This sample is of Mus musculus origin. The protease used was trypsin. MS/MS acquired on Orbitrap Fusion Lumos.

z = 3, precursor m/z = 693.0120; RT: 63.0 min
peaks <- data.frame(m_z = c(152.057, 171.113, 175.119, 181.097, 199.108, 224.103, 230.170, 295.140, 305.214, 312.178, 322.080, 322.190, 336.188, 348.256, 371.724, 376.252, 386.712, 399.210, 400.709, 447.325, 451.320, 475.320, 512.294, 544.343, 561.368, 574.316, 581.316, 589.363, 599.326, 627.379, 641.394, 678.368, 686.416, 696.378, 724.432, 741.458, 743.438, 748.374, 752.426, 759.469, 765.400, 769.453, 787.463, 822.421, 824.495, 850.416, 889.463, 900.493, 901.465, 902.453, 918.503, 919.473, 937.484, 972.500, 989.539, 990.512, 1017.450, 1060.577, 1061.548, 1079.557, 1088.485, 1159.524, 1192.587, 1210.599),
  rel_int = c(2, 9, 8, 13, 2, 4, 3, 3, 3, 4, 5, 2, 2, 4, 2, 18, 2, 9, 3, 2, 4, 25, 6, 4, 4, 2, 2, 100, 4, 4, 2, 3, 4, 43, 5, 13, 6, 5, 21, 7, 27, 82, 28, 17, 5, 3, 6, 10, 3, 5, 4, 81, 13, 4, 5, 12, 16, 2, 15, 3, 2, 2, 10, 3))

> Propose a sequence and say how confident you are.
1. [TMTpro]-AVNPTMAAPGS[Phospho]PSLSHR (99%)

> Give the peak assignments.
- 171.113: int(PT-CO)
- 175.119: y1
- 181.097: int(PT-H2O)
- 199.108: int(PT)
- 305.214: whole tag
- 312.178: y2
- 322.080: int(PGS[Phospho])
- 348.256: a1
- 376.252: b1
- 399.210: y3
- 447.325: a2
- 475.320: b2
- 512.294: y4
- 561.368: a3
- 581.316: y5-H2O
- 589.363: b3
- 599.326: y5
- 678.368: y6-H2O
- 686.416: b4
- 696.378: y6
- 759.469: a5
- 765.400: y7-H3PO4
- 769.453: b5-H2O
- 787.463: b5
- 822.421: y8-H3PO4
- 900.493: b6-H2O
- 918.503: b6
- 919.473: y9-H3PO4
- 989.539: b7
- 990.512: y10-H3PO4
- 1017.450: y9
- 1060.577: b8
- 1061.548: y11-H3PO4
- 1088.485: y10
- 1159.524: y11
- 1192.587: y12-H3PO4

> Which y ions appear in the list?
y1, y2, y3, y4, y5, y6, y9, y10 and y11.

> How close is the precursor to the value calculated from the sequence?
Expected m/z 693.0122; deviation -0.3 ppm.